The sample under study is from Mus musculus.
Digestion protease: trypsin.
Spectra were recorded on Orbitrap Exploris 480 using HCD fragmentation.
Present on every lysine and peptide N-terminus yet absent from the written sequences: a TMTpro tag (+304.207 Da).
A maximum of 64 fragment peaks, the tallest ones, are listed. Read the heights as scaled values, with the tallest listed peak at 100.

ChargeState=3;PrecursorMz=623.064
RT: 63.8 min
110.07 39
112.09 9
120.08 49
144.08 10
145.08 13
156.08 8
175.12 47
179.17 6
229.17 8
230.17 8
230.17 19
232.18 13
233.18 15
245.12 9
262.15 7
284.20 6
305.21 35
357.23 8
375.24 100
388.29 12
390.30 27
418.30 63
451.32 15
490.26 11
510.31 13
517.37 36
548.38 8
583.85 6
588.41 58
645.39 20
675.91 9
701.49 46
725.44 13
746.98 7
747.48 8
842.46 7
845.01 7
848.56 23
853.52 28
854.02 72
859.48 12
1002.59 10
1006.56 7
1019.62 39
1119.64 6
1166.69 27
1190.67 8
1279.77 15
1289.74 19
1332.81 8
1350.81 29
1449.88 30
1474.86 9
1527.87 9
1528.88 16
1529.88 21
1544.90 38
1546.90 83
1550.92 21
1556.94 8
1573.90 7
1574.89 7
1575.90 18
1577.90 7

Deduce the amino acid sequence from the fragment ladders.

With m/z 623.064 and charge 3+, the precursor has a neutral mass of 1866.170 Da.

We read the y series from the C-terminus, starting from water plus a proton (19.018):
y1 175.12: +156.10 = R
y2 262.15: +87.03 = S
y3 375.24: +113.09 = L/I
y4 490.26: +115.02 = D
y6 1019.62: +529.36 = a gap that fits K(+304.21) + P (order open)
y7 1166.69: +147.07 = F
y8 1279.77: +113.08 = L/I
y9 1350.81: +71.04 = A
y10 1449.88: +99.07 = V
Delta (MH+ - last y): 417.30 = L/I with the terminal +304.21

b series (read from the N-terminus; start 1.007, a proton):
b1 418.30: +417.29 = L/I with the terminal +304.21
b2 517.37: +99.07 = V
b3 588.41: +71.04 = A
b4 701.49: +113.08 = L/I
b5 848.56: +147.07 = F

What the steps support is LVALF[529.36]DLSR; they leave the rest open. L stands for leucine or isoleucine, which have the same mass.

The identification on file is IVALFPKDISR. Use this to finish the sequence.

PK(+304.21) weighs 529.355, for the gap of 529.36.
Calculated mass 1866.159 Da; observed 1866.170 Da.

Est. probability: 99%
Peak identities:
immonium R-NH3: 112.09
immonium F: 120.08
y1: 175.12
y2-NH3: 245.12
y2: 262.15
internal VAL: 284.20
tag ion: 305.21
y3-H2O: 357.23
y3: 375.24
a1: 390.30
b1: 418.30
y4: 490.26
y6++: 510.31
b2: 517.37
y7++: 583.85
b3: 588.41
internal PKD: 645.39
y9++: 675.91
b4: 701.49
y10++: 725.44
b8++: 746.98
b8++ isotope: 747.48
b5: 848.56
y6-NH3: 1002.59
y6: 1019.62
y7: 1166.69
y8: 1279.77
y9-H2O: 1332.81
y9: 1350.81
y10: 1449.88